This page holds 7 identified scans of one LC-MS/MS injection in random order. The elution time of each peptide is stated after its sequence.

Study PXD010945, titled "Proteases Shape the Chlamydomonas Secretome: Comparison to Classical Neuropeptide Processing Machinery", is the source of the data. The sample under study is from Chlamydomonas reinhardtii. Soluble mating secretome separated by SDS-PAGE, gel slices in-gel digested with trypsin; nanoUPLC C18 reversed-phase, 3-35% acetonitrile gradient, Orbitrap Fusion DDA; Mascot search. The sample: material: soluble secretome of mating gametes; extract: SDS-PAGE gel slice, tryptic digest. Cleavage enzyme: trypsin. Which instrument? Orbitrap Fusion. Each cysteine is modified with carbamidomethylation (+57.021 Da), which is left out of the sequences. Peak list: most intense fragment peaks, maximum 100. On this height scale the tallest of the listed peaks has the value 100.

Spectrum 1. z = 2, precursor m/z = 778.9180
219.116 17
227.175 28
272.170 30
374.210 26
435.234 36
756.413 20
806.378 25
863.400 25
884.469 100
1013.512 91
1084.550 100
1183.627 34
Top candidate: LLM[+15.9949]VAEGAAHIYPR [confident, 99%]
What each peak is: 1084.550 y10, 884.469 y8, 1013.512 y9, 435.234 y3, 1183.627 y11, 272.170 y2, 227.175 b2, 374.210 b3, 756.413 y6
Retention time: 78.9 min

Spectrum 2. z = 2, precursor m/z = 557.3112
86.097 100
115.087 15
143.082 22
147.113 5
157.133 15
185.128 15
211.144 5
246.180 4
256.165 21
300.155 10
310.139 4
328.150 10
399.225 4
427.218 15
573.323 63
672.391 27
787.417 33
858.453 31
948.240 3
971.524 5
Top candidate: AALADVPTEVK [confident, 99%]
What each peak is: 86.097 imm(L/I), 573.323 y5, 787.417 y7, 858.453 y8, 672.391 y6, 143.082 b2, 256.165 b3, 157.133 internal AL-CO, 185.128 internal AL, 427.218 internal VPTE, 115.087 a2, 300.155 internal LAD, 328.150 internal PTE, 147.113 y1, 310.139 internal PTE-H2O, 246.180 y2, 399.225 internal LADV
Retention time: 64.2 min

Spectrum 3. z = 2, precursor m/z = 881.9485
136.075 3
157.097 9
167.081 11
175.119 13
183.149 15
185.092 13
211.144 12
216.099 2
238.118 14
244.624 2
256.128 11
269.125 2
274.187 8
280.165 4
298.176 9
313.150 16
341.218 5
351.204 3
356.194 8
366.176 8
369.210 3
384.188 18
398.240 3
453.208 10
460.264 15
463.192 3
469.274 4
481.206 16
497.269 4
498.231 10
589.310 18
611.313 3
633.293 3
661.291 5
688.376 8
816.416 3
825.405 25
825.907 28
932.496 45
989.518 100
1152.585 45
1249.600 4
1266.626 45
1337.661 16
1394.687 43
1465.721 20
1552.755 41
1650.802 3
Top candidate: IPSAGANYGPFVEWVR [confident, 99%]
What each peak is: 989.518 y8, 932.496 y7, 1266.626 y10, 1152.585 y9, 1394.687 y12, 1552.755 y14, 825.907 y15(2+)+i, 825.405 y15(2+), 1465.721 y13, 589.310 y4, 384.188 internal PSAGA, 313.150 internal PSAG, 1337.661 y11, 183.149 a2, 460.264 y3, 238.118 internal PSA-H2O, 175.119 y1, 185.092 internal PS, 211.144 b2, 167.081 internal PS-H2O, 256.128 internal PSA, 498.231 internal PSAGAN, 298.176 b3, 157.097 internal PS-CO, 688.376 y5, 274.187 y2, 341.218 a4, 497.269 b6, 280.165 b3-H2O, 469.274 a6, 1249.600 y10-NH3, 611.313 b7, 351.204 b4-H2O, 369.210 b4, 136.075 imm(Y), 216.099 internal SAG
Retention time: 119.5 min

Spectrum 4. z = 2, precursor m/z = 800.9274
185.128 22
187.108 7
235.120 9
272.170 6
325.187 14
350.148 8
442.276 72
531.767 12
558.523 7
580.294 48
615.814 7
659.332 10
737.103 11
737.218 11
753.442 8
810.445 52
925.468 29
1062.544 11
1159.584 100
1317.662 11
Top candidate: LAVSAPHDGPVDGLPR [confident, 99%]
What each peak is: 1159.584 b12, 442.276 y4, 810.445 y8, 580.294 b12(2+), 925.468 y9, 185.128 b2, 531.767 y10(2+), 1062.544 y10, 1317.662 y13, 659.332 y13(2+), 235.120 internal PH, 350.148 internal PHD, 615.814 y12(2+), 187.108 internal VS, 272.170 y2
Retention time: 71.2 min

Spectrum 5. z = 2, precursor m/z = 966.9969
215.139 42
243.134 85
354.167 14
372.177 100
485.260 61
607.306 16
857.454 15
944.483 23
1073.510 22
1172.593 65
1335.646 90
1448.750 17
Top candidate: LEELIYVESHLSNTSAK [confident, 99%]
What each peak is: 372.177 b3, 1335.646 y12, 243.134 b2, 1172.593 y11, 485.260 b4, 215.139 a2, 944.483 y9, 1073.510 y10, 1448.750 y13, 607.306 y6, 857.454 y8, 354.167 b3-H2O
Retention time: 98.2 min

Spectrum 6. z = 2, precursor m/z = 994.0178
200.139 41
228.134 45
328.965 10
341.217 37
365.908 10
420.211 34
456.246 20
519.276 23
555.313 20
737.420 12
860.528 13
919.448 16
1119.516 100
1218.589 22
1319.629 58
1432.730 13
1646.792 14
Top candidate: NLLDVITVAEADDVVGTDK [confident, 99%]
What each peak is: 1119.516 y11, 1319.629 y13, 228.134 b2, 200.139 a2, 341.217 b3, 420.211 y4, 519.276 y5, 1218.589 y12, 456.246 b4, 555.313 b5, 919.448 y9, 1646.792 y16, 1432.730 y14
Retention time: 135.8 min

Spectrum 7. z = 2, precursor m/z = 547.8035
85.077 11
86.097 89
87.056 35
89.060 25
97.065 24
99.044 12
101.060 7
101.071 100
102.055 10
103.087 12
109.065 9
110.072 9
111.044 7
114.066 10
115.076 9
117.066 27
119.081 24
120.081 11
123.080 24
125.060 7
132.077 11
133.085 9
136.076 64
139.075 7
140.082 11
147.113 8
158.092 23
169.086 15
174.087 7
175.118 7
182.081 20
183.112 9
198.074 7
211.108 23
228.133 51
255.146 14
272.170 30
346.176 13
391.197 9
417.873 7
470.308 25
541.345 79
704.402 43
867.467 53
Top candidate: LNYYAVVPR [confident, 99%]
What each peak is: 86.097 imm(L/I), 541.345 y5, 136.076 imm(Y), 867.467 y7, 228.133 b2, 704.402 y6, 87.056 imm(N), 272.170 y2, 470.308 y4, 211.108 b2-NH3, 158.092 y1-NH3, 255.146 y2-NH3, 391.197 b3, 175.118 y1
Retention time: 79.8 min